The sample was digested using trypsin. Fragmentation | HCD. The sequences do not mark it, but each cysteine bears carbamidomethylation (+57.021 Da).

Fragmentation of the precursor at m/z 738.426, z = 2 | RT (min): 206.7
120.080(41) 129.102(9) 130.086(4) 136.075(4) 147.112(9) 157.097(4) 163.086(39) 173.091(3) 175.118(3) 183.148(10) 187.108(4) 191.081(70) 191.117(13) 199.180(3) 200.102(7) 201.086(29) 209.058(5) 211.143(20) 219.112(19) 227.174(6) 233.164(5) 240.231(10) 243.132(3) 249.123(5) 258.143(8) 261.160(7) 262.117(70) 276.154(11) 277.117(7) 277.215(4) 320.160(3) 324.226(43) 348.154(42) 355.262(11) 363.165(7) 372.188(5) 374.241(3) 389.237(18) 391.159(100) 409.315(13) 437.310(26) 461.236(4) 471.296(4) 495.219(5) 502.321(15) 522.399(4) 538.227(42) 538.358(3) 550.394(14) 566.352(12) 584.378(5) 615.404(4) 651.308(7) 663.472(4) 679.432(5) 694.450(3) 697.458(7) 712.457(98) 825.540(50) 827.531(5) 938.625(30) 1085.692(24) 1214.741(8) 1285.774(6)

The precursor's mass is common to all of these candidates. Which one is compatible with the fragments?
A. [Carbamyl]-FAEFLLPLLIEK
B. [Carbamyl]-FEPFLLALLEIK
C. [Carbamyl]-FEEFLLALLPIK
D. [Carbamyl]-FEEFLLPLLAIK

Choice A ([Carbamyl]-FAEFLLPLLIEK). b and y ions matched in the spectrum: 16 for A, 6 for B, 3 for C and 3 for D.

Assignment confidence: 0.99
Peak annotations:
- 120.080: F immonium
- 129.102: y1-18
- 130.086: y1-17
- 147.112: y1
- 163.086: a1
- 173.091: int. AE-28
- 183.148: int. LP-28
- 191.081: b1
- 199.180: int. LL-28
- 201.086: int. AE
- 211.143: int. LP
- 227.174: int. LL
- 233.164: int. FL-28
- 243.132: int. IE
- 249.123: int. EF-28
- 258.143: y2-18
- 261.160: int. FL
- 262.117: b2
- 276.154: y2
- 277.117: int. EF
- 324.226: int. LLP
- 348.154: int. AEF
- 363.165: a3
- 374.241: int. FLL
- 389.237: y3
- 391.159: b3
- 437.310: int. LLPL
- 461.236: int. AEFL
- 471.296: int. FLLP
- 502.321: y4
- 538.227: b4
- 566.352: int. PLLIE
- 615.404: y5
- 651.308: b5
- 694.450: y6-18
- 712.457: y6
- 825.540: y7
- 938.625: y8
- 1085.692: y9
- 1214.741: y10
- 1285.774: y11